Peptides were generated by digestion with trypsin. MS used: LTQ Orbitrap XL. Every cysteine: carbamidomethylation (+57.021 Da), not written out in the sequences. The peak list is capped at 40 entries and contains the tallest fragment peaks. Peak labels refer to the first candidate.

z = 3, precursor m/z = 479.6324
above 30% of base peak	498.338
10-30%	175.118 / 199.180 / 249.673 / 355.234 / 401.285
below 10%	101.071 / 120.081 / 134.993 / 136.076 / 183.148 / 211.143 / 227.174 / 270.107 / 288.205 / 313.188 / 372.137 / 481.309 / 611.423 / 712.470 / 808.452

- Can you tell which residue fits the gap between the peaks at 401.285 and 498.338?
  The match is proline (P): gap 97.053, residue mass 97.053.

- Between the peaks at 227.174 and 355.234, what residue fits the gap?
  Gap: 128.060 | Match: glutamine (Q) | Residue mass: 128.059

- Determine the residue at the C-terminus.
  Arginine, i.e. R.

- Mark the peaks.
  175.12: y1 +R, 288.21: y2 +L, 401.29: y3 +L, 498.34: y4 +P, 249.67: y4++, 611.42: y5 +L, 712.47: y6 +T, 227.17: b2 +LL, 355.23: b3 +Q, 481.31: y4-NH3, 808.45: b8-H2O, 199.18: a2, 183.15: LP-CO internal, 211.14: LP internal, 313.19: QLA internal, 101.07: imm. Q

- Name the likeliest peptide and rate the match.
  #1 LLQLADATLPLLR, probability 0.99

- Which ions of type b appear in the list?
  b2 and b3.

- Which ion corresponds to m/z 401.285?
  The ion observed at m/z 401.285 is y3. It represents the last 3 residues (LLR), charge 1+.